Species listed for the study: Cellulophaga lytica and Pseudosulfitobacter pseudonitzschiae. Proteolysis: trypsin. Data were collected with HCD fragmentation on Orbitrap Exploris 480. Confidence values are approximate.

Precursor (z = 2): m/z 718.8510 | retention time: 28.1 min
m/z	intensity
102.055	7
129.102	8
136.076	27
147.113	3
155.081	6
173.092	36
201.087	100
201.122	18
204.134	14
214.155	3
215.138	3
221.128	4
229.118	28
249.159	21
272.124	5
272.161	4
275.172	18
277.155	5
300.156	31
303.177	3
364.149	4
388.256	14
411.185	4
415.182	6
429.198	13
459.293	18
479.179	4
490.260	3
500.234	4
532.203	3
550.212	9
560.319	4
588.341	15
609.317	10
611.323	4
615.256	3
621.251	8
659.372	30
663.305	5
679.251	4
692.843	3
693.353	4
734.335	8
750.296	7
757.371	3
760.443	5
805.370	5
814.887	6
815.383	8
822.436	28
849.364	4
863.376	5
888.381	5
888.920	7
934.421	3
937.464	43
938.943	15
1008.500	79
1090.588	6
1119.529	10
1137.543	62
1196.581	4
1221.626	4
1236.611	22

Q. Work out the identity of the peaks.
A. 147.113 y1 +K | 204.134 y2 +G | 275.172 y3 +A | 388.256 y4 +L | 459.293 y5 +A | 588.341 y6 +E | 659.372 y7 +A | 822.436 y8 +Y | 937.464 y9 +D | 1008.500 y10 +A | 1137.543 y11 +E | 1236.611 y12 +V | 201.087 b2 +AE | 300.156 b3 +V | 429.198 b4 +E | 500.234 b5 +A | 849.364 b8 +DYA | 129.102 y1-H2O | 1119.529 y11-H2O | 411.185 b4-H2O | 173.092 a2 | 272.161 a3 | 201.122 EV-CO internal | 229.118 EV internal | 272.124 AEA internal | 364.149 YAE internal | 415.182 VEAD internal | 479.179 EADY internal | 102.055 immonium E | 136.076 immonium Y

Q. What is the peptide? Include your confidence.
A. AEVEADYAEALAGK (high, 99%)